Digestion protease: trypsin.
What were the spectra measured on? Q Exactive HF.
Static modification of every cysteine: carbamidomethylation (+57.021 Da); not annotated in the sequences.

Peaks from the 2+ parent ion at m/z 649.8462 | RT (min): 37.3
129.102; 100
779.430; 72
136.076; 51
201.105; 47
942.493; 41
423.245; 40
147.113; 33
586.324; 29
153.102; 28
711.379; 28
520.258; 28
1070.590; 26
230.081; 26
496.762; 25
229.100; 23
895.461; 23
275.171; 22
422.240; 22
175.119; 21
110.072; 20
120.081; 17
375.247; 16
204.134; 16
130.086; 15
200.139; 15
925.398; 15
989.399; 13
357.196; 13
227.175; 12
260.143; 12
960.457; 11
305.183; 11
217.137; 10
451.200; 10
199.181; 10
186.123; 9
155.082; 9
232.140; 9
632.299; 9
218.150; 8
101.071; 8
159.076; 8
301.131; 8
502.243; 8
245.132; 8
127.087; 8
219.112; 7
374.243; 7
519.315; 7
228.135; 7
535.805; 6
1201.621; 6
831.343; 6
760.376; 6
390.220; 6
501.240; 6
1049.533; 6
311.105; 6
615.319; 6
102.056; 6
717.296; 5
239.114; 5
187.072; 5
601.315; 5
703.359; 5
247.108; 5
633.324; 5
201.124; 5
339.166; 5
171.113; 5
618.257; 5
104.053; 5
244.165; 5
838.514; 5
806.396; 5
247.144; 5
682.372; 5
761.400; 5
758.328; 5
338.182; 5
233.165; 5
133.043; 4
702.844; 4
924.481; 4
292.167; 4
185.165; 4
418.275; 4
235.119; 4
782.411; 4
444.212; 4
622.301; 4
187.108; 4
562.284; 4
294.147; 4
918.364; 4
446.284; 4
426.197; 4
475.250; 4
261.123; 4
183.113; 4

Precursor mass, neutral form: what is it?
The m/z less the proton mass (1.00728), all multiplied by 2, is 1297.678 Da.

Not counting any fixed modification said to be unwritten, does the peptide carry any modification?
Nope.

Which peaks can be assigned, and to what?
147.113: y1 +K | 218.150: y2 +A | 305.183: y3 +S | 519.315: y5 +TL | 682.372: y6 +Y | 779.430: y7 +P | 390.220: y7(2+) | 942.493: y8 +Y | 1070.590: y9 +K | 535.805: y9(2+) | 1201.621: y10 +M | 601.315: y10(2+) | 229.100: b2 +PM | 357.196: b3 +K | 520.258: b4 +Y | 129.102: y1-H2O | 130.086: y1-NH3 | 200.139: y2-H2O | 201.124: y2-NH3 | 924.481: y8-H2O | 502.243: b4-H2O | 201.105: a2 | 562.284: internal PYTLS | 633.324: internal PYTLSA | 104.053: Imm-M | 136.076: Imm-Y

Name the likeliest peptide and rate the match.
PMKYPYTLSAK, probability 99%

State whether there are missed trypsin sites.
1 (after K3).

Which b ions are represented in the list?
b2, b3 and b4.

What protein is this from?
Uncharacterized protein (100118244, A0A7M7R0S9), residues 8 to 18.

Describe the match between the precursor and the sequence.
The calculated value is m/z 649.8443, and the resulting error is +2.9 ppm.